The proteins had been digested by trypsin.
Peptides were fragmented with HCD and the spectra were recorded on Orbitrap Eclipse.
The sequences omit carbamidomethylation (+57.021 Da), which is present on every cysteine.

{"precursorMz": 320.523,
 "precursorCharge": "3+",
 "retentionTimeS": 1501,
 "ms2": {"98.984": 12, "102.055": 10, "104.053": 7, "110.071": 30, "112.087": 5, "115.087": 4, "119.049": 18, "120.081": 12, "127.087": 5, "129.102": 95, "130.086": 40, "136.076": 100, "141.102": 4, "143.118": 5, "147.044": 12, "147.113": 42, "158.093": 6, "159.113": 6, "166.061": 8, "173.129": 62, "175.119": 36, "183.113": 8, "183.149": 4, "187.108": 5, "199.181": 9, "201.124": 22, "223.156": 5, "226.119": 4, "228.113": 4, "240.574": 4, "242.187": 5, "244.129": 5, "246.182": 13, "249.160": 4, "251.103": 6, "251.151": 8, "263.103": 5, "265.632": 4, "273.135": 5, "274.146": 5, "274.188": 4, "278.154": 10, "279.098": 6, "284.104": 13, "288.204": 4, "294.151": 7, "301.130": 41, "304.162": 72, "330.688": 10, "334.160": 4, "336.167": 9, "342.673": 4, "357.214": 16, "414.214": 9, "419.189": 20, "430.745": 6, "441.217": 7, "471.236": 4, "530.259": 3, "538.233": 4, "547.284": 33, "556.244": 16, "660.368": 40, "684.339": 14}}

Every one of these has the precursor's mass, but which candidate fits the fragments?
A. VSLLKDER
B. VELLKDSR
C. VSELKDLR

Candidate A. Per candidate, the matched b and y ions number 9 for A, 2 for B and 4 for C.

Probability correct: 0.99
Peak labels: 102.055 Imm-E | 112.087 Imm-R-NH3 | 158.093 y1-NH3 | 159.113 a2 | 175.119 y1 | 187.108 b2 | 265.632 y4-NH3^2+ | 274.146 y4^2+ | 304.162 y2 | 330.688 y5^2+ | 357.214 LKD internal | 419.189 y3 | 430.745 y7^2+ | 530.259 y4-NH3 | 547.284 y4 | 660.368 y5